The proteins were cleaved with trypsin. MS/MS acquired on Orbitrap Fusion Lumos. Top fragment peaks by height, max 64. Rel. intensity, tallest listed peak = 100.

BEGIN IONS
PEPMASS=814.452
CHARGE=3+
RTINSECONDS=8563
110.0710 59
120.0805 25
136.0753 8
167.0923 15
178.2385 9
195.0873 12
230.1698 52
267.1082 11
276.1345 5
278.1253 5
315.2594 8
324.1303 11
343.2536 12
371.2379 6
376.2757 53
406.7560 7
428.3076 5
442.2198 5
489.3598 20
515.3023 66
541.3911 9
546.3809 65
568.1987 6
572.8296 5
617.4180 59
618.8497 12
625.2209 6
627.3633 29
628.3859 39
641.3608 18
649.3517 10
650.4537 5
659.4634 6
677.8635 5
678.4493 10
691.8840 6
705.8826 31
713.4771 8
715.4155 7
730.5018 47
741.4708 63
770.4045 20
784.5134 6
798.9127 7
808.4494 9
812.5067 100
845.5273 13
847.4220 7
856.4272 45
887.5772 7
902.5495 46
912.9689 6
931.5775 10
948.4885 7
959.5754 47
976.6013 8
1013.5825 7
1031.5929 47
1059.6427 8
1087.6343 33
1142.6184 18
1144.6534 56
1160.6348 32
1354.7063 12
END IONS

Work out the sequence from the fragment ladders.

With a charge of 3+, the precursor at m/z 814.452 amounts to 2440.334 Da as a neutral molecule.

y ions, from the C-terminus, starting at water plus a proton (19.018):
y1 376.2757: +357.2579 = K(+229.16)
y2 489.3598: +113.0841 = L/I
y3 546.3809: +57.0211 = G
y4 617.4180: +71.0371 = A
y5 730.5018: +113.0838 = L/I
y6 845.5273: +115.0255 = D
y7 902.5495: +57.0222 = G
y8 1031.5929: +129.0434 = E
y9 1160.6348: +129.0419 = E
y11 1354.7063: +194.0715 = a gap that may be G + H (this step gives no order)
Interval from the last y ion to the full peptide (MH+): 1086.64 = an open gap

In the b series, reading runs from the N-terminus and begins at a proton (1.007):
b1 343.2536: +342.2463 = L/I with the terminal +229.16
b3 515.3023: +172.0487 = a gap that may be D + G (this step gives no order)
b4 628.3859: +113.0836 = L/I
b5 741.4708: +113.0849 = L/I
b6 812.5067: +71.0359 = A
b7 959.5754: +147.0687 = F
b8 1087.6343: +128.0589 = Q
b9 1144.6534: +57.0191 = G

Between the cleavages of b 1144.6534 and y 1160.6348, by the precursor mass: 137.06 = H

From these steps alone: (+229.16)-L{172.0487}LLAFQGHEEGDLAGLK(+229.16). I and L are not distinguished.

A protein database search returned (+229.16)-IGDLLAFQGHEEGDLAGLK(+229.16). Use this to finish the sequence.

The gap of 172.0487 is GD, calculated 172.048.
Peptide mass: 2440.337 Da (calculated).

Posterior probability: 99%
Labelled peaks: 376.2757 is y1, 489.3598 is y2, 546.3809 is y3, 617.4180 is y4, 730.5018 is y5, 845.5273 is y6, 902.5495 is y7, 1031.5929 is y8, 1160.6348 is y9, 649.3517 is y10++, 1354.7063 is y11, 677.8635 is y11++, 343.2536 is b1, 515.3023 is b3, 628.3859 is b4, 741.4708 is b5, 812.5067 is b6, 959.5754 is b7, 1087.6343 is b8, 1144.6534 is b9, 641.3608 is b10++, 705.8826 is b11++, 770.4045 is b12++, 798.9127 is b13++, 856.4272 is b14++, 912.9689 is b15++, 948.4885 is b16++, 713.4771 is y5-NH3, 1013.5825 is y8-H2O, 1142.6184 is y9-H2O, 847.4220 is b14-H2O++, 315.2594 is a1, 784.5134 is a6, 931.5775 is a7, 1059.6427 is a8, 808.4494 is parent-H2O+++, 167.0923 is internal GH-CO, 195.0873 is internal GH, 267.1082 is internal HE, 276.1345 is internal FQ, 324.1303 is internal GHE, 110.0710 is imm(H), 120.0805 is imm(F), 230.1698 is intact tag